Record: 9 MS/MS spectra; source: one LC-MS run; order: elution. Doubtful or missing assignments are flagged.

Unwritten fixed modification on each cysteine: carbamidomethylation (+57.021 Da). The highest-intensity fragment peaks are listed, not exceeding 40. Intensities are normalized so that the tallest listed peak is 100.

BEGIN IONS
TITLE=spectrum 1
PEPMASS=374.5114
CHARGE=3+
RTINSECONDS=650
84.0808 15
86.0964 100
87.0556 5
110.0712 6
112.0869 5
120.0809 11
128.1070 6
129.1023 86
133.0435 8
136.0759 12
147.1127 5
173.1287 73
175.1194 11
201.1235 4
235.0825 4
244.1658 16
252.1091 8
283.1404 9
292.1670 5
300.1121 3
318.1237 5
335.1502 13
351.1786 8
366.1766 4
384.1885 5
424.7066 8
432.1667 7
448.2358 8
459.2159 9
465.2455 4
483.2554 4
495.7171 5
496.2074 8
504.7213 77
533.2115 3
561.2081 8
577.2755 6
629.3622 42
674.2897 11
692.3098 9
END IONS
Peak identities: y1 +R = 175.12, y2 +C = 335.15, y3 +L = 448.24, y4 +E = 577.28, y5 +D = 692.31, y6^2 +R = 424.71, y7^2 +C = 504.72, b5 = 674.29, y2-NH3 = 318.12, y7-H2O^2 = 495.72, y7-NH3^2 = 496.21, int. CRD = 432.17, int. CRDE = 561.21, immonium L/I = 86.10, immonium R-NH3 = 112.09, immonium C(cam) = 133.04
Match: LCRDELCR (confidence 0.99)
Calculated monoisotopic mass: 1120.5117 Da
From protein: Complement C3 (C3, P01024)
Residues: 1505-1512

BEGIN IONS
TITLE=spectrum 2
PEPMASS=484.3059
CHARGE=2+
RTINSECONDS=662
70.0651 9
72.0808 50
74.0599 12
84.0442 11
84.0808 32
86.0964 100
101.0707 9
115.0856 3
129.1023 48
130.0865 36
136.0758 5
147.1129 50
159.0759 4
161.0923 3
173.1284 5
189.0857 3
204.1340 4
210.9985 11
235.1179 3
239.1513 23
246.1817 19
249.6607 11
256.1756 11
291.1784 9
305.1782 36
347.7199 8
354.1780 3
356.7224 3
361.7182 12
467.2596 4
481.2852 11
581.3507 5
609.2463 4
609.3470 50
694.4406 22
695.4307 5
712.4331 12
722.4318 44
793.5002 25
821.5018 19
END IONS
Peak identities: y1 +K = 147.11, y2 +V = 246.18, y6 = 712.43, y6^2 = 356.72, b2 +VR = 256.18, b4 +PQ = 481.29, b5 +Q = 609.35, b5^2 = 305.18, b6 +L = 722.43, b6^2 = 361.72, b7 +V = 821.50, y1-H2O = 129.10, y1-NH3 = 130.09, b2-NH3 = 239.15, a5 = 581.35, a6 = 694.44, a7 = 793.50, int. PQQ = 354.18, int. PQQL = 467.26, immonium P = 70.07, immonium V = 72.08, immonium Q-NH3 = 84.04, immonium K-NH3 = 84.08, immonium L/I = 86.10, immonium Q = 101.07
Match: VRPQQLVK (confidence 0.99)
Calculated monoisotopic mass: 966.5974 Da

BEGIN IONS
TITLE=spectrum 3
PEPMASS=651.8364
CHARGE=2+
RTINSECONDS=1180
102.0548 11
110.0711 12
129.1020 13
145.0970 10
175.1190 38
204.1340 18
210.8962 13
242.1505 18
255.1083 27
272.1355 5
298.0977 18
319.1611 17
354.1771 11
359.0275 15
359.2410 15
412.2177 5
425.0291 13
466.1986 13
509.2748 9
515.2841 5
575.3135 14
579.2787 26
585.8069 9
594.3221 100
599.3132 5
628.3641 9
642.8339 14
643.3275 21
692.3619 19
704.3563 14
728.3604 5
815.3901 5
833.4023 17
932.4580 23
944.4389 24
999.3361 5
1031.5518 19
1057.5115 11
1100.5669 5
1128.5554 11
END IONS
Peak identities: y1 +R = 175.12, y3 +LA = 359.24, y5 +SE = 575.31, y6 +E = 704.36, y7 +E = 833.40, y8 +V = 932.46, y9 +V = 1031.55, y10^2 +R = 594.32, b2 +DR = 272.14, b5 +VVE = 599.31, b6 +E = 728.36, b7 +S = 815.39, b8 +E = 944.44, b9 +L = 1057.51, b10 +A = 1128.56, y10-NH3^2 = 585.81, b2-NH3 = 255.11, b3-NH3 = 354.18, parent-H2O^2 = 642.83, parent-NH3^2 = 643.33, immonium E = 102.05
Match: DRVVEESELAR (confidence 0.99)
Calculated monoisotopic mass: 1301.6575 Da
From protein: Complement component C9 (C9, P02748)
Residues: 144-154

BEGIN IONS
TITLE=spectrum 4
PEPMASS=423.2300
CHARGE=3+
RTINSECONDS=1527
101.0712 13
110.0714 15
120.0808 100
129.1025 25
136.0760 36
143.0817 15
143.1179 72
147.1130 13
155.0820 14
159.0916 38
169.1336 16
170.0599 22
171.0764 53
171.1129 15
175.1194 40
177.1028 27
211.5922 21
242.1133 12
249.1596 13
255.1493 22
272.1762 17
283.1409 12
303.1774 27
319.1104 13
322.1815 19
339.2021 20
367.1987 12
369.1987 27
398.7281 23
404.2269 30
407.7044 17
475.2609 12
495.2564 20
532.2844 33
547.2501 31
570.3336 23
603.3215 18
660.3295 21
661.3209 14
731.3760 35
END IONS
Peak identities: y1 +R = 175.12, y2 +P = 272.18, b8^2 = 398.73, y2-NH3 = 255.15, y8-NH3^2 = 404.23
Match: KAPM(ox)APALEAPR (confidence 0.50)

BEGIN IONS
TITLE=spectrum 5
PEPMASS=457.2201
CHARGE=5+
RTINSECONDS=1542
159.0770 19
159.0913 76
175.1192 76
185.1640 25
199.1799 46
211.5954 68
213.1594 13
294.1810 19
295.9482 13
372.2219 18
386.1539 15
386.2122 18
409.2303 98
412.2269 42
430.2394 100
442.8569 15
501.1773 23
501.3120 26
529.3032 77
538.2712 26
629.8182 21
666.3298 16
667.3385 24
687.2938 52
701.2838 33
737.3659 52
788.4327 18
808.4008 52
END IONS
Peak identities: y1 +R = 175.12, y3 +PH = 409.23, y4 +E = 538.27, y5 +Q = 666.33, y6 +A = 737.37, y7 +A = 808.40, b4 = 430.24, b5 +V = 529.30, b8 +TGT = 788.43, b4-H2O = 412.23, a5 = 501.31, int. TG = 159.08, int. PCQD = 501.18, immonium W = 159.09
Match: RATTVTGTPCQDWAAQEPHR (confidence 0.90)
Calculated monoisotopic mass: 2281.0658 Da
From protein: Plasminogen (PLG, P00747)
Residues: 493-512

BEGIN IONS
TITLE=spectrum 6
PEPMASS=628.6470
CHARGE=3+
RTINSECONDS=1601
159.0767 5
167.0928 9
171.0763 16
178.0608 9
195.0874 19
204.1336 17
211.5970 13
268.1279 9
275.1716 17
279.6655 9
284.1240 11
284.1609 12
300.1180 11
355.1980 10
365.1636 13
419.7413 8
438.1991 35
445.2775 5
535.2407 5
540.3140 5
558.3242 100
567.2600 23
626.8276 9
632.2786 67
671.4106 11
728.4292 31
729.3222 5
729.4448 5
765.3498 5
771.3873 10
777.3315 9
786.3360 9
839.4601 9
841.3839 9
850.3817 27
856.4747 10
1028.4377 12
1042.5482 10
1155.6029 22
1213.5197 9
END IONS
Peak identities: y11^2 = 626.83, b5 = 438.20, b7 +HG = 632.28, a2 = 159.08
Match: ADGPPHGGVQYEMVSVLK (confidence 0.45) or SIGEENKYAEQIMMIK (confidence 0.05)
More than one sequence is compatible with the scan.

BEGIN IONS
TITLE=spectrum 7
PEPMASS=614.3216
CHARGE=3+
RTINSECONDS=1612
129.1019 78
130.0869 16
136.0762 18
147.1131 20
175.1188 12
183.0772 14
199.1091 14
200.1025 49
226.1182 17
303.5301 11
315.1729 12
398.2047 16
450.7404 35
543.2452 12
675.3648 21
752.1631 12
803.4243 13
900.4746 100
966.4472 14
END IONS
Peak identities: y1 +K = 147.11, y7 = 675.36, y8 +Q = 803.42, y9 +P = 900.47, y9^2 = 450.74, b2 +AQ = 200.10, y1-H2O = 129.10, y1-NH3 = 130.09, b2-NH3 = 183.08, int. PT = 199.11, int. QP = 226.12, int. PTAQ = 398.20
Match: AQASSVPTAQPQAEGSLAK (confidence 0.90)
Calculated monoisotopic mass: 1839.9327 Da

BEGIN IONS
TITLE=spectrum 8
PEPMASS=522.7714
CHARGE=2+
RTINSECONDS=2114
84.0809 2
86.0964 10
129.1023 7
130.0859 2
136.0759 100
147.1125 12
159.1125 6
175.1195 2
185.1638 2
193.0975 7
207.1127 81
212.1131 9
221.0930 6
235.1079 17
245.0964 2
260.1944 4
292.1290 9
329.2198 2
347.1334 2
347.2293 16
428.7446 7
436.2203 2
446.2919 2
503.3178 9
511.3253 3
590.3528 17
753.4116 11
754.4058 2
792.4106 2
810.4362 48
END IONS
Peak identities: y1 +K = 147.11, y2 +L = 260.19, y3 +S = 347.23, y4 +V = 446.29, y5 +G = 503.32, y6 +S = 590.35, y7 +Y = 753.41, y8 +G = 810.44, b2 +AY = 235.11, b3 +G = 292.13, y1-H2O = 129.10, y1-NH3 = 130.09, y3-H2O = 329.22, a2 = 207.11, int. YG-CO = 193.10, int. YG = 221.09, immonium K-NH3 = 84.08, immonium L/I = 86.10, immonium Y = 136.08
Match: AYGYSGVSLK (confidence 0.99)
Calculated monoisotopic mass: 1043.5288 Da
From protein: Thrombospondin-2 (THBS2, P35442)
Residues: 1057-1066

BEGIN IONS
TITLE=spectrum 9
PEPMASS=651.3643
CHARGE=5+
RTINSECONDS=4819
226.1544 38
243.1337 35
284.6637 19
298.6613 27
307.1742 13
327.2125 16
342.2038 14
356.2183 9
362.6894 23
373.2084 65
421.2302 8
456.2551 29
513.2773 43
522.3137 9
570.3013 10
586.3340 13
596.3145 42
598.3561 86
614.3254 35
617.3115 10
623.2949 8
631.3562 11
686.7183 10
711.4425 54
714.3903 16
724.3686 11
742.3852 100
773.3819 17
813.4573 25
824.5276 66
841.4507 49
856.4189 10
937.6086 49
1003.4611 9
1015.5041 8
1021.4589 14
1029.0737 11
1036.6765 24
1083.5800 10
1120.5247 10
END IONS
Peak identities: y3 +PEK = 373.21, y5 +PK = 598.36, y6 +L = 711.44, y7 +I = 824.53, y8 +L = 937.61, y9 +V = 1036.68, y18^2 = 1029.07, b3 +RVA = 327.21, b4 +E = 456.26, b5 +G = 513.28, b6 +T = 614.33, b7 +Q = 742.39, b8 +V = 841.45, b8^2 = 421.23, b10 +LE = 1083.58, b15^2 = 813.46, b6-H2O = 596.31, b6-H2O^2 = 298.66, b7-H2O = 724.37, b7-H2O^2 = 362.69, a6 = 586.33, a7 = 714.39, int. PK = 226.15, int. LE = 243.13, int. VLE = 342.20, int. LEL = 356.22
Match: RVAEGTQVLELPFKGDDITM(ox)VLILPKPEK (confidence 0.99)
Calculated monoisotopic mass: 3251.7839 Da
From protein: Antithrombin-III (SERPINC1, P01008)
Residues: 294-322

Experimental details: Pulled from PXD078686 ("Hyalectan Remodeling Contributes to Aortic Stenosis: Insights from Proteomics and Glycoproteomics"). The material is from Homo sapiens. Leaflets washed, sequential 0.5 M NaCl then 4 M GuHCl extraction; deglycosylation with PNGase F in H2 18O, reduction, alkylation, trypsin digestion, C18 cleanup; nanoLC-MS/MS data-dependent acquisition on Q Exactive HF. Proteolysis was carried out with trypsin. The peptide ions were fragmented by HCD; the mass spectrometer was Q Exactive HF.